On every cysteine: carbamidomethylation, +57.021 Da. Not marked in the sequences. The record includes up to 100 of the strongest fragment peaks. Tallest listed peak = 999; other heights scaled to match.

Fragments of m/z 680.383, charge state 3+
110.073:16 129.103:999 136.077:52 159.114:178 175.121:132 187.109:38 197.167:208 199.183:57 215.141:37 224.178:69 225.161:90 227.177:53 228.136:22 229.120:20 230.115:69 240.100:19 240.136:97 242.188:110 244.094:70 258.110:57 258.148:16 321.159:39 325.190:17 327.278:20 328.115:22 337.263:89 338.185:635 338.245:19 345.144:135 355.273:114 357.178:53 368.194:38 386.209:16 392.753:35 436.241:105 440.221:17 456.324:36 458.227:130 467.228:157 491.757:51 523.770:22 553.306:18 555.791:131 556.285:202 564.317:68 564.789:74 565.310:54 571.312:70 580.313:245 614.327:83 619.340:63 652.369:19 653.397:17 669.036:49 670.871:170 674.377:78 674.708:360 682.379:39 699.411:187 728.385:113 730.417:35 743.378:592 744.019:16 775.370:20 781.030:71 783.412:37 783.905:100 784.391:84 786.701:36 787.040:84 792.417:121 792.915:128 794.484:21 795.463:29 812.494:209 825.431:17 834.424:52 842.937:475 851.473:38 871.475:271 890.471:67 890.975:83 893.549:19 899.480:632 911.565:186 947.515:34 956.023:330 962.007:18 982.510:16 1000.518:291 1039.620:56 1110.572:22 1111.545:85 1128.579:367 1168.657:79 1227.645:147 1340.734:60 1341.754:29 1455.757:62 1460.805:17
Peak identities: 175.121 is y(1) +R, 338.185 is y(2) +Y, 467.228 is y(3) +E, 580.313 is y(4) +L, 743.378 is y(5) +Y, 871.475 is y(6) +K, 436.241 is y(6)++, 1000.518 is y(7) +E, 1128.579 is y(8) +Q, 564.789 is y(8)++, 1227.645 is y(9) +V, 614.327 is y(9)++, 1340.734 is y(10) +L, 670.871 is y(10)++, 1455.757 is y(11) +D, 728.385 is y(11)++, 792.417 is y(12)++ +Q, 842.937 is y(13)++ +T, 899.480 is y(14)++ +L, 956.023 is y(15)++ +L, 242.188 is b(2) +KL, 355.273 is b(3) +L, 456.324 is b(4) +T, 699.411 is b(6) +QD, 812.494 is b(7) +L, 911.565 is b(8) +V, 1039.620 is b(9) +Q, 1168.657 is b(10) +E, 730.417 is b(12)++ +KY, 851.473 is b(14)++ +LE, 321.159 is y(2)-NH3, 982.510 is y(7)-H2O, 491.757 is y(7)-H2O++, 1110.572 is y(8)-H2O, 1111.545 is y(8)-NH3, 555.791 is y(8)-H2O++, 556.285 is y(8)-NH3++, 783.412 is y(12)-H2O++, 783.905 is y(12)-NH3++, 834.424 is y(13)-NH3++, 890.471 is y(14)-H2O++, 890.975 is y(14)-NH3++, 947.515 is y(15)-NH3++, 224.178 is b(2)-H2O, 225.161 is b(2)-NH3, 337.263 is b(3)-H2O, 338.245 is b(3)-NH3, 682.379 is b(6)-NH3, 794.484 is b(7)-H2O, 795.463 is b(7)-NH3, 893.549 is b(8)-H2O, 327.278 is a(3), 674.377 is precursor-H2O+++, 674.708 is precursor-NH3+++, 199.183 is LL-CO internal, 215.141 is LT internal, 227.177 is LL internal, 228.136 is VQ internal, 229.120 is DL internal, 230.115 is TQ internal, 240.100 is QE-H2O internal, 240.136 is EK-H2O internal, 244.094 is QD internal, 258.110 is QE internal, 258.148 is EK internal, 345.144 is TQD internal, 357.178 is QDL internal, 368.194 is QEK-H2O internal, 386.209 is QEK internal, 458.227 is LTQD internal, 136.077 is imm(Y), 792.915 is y(12)++ isotope
Proposed peptides:
1) KLLTQDLVQEKYLEYR (99%)
Chemical formula: C93H151N23O28
Source protein: Melanoma-associated antigen 1 (MAGEA1, P43355)
Position in protein: 237-252
Precursor neutral mass: 2038.127 Da
Residues whose order the peaks leave open: none

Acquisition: Biological source: Homo sapiens. Digest: trypsin. Fragmentation was done with HCD.